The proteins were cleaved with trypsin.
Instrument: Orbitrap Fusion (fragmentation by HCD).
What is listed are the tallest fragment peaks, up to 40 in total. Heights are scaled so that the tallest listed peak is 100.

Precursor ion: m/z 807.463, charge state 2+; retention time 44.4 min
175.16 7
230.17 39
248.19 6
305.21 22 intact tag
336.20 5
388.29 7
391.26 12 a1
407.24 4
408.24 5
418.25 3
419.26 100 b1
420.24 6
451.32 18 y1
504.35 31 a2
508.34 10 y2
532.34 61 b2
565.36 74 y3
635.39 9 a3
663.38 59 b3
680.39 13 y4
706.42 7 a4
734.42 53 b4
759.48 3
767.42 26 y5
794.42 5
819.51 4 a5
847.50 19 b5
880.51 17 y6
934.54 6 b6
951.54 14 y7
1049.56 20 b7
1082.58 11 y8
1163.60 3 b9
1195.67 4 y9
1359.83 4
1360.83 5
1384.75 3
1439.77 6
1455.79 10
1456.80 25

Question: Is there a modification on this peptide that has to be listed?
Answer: Yes. Present: a TMTpro tag on the N-terminus and a TMTpro tag on K10.

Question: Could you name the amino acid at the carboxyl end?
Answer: Lysine, i.e. K.

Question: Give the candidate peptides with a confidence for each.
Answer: [TMTpro]-NIMALSDGGK[TMTpro], 99%

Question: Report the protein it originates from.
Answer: Calbindin (Calb1, P07171), residues 237 to 246.

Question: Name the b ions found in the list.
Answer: b1, b2, b3, b4, b5, b6, b7 and b9.

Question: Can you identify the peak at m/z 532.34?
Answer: The peak at m/z 532.34 is assigned to b2, which represents the first 2 residues (NI), charge 1+.

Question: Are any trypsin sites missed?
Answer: The peptide contains none.